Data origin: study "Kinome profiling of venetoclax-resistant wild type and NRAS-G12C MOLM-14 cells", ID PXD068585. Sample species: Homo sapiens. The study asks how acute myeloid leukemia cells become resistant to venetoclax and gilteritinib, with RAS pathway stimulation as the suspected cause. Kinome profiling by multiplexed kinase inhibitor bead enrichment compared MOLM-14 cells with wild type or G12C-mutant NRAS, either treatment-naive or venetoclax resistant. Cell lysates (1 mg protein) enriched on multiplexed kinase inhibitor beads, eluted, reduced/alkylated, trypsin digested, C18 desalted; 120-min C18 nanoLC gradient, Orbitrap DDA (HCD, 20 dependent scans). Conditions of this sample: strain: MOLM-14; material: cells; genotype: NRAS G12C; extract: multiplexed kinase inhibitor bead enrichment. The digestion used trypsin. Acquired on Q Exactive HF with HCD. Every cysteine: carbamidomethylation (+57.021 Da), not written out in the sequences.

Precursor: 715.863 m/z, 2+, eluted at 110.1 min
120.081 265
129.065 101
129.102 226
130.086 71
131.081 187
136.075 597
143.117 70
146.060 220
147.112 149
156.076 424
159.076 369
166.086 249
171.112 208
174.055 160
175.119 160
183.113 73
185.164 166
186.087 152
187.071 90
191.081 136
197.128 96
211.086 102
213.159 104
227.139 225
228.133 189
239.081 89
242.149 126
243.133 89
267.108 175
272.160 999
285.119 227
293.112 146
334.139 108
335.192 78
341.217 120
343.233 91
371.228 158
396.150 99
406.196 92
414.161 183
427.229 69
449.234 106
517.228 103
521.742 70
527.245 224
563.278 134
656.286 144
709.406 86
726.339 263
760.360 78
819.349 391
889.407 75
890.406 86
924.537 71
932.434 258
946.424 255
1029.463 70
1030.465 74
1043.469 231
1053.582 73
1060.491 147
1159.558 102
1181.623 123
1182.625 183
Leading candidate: SALVQIYELEEH
Match probability: 99%
Modifications: none
Elemental formula: C64H99N15O22
Calculated monoisotopic mass: 1429.7089 Da
Share of listed intensity explained: 56%
Cleavages seen: 10 of 11
Precursor neutral mass: 1429.711 Da
Specificity: one end was not made by the enzyme
Order not shown by the fragments: S1-A2
Ions assigned:
120.081 265 none
129.065 101 none
129.102 226 none
130.086 71 none
131.081 187 a2
136.075 597 Imm-Y
143.117 70 none
146.060 220 none
147.112 149 none
156.076 424 y1
159.076 369 b2
166.086 249 none
171.112 208 none
174.055 160 none
175.119 160 none
183.113 73 none
185.164 166 internal-LV-CO
186.087 152 none
187.071 90 none
191.081 136 none
197.128 96 none
211.086 102 none
213.159 104 internal-LV
227.139 225 none
228.133 189 internal-VQ
239.081 89 none
242.149 126 internal-QI
243.133 89 internal-EL
267.108 175 y2-H2O
272.160 999 b3
285.119 227 y2
293.112 146 internal-YE
334.139 108 none
335.192 78 none
341.217 120 internal-LVQ
343.233 91 a4
371.228 158 b4
396.150 99 y3-H2O
406.196 92 internal-IYE
414.161 183 y3
427.229 69 none
449.234 106 none
517.228 103 none
521.742 70 y8-H2O++
527.245 224 y4
563.278 134 none
656.286 144 y5
709.406 86 none
726.339 263 none
760.360 78 none
819.349 391 y6
889.407 75 none
890.406 86 none
924.537 71 none
932.434 258 y7
946.424 255 none
1029.463 70 none
1030.465 74 none
1043.469 231 y8-NH3
1053.582 73 none
1060.491 147 y8
1159.558 102 y9
1181.623 123 none
1182.625 183 none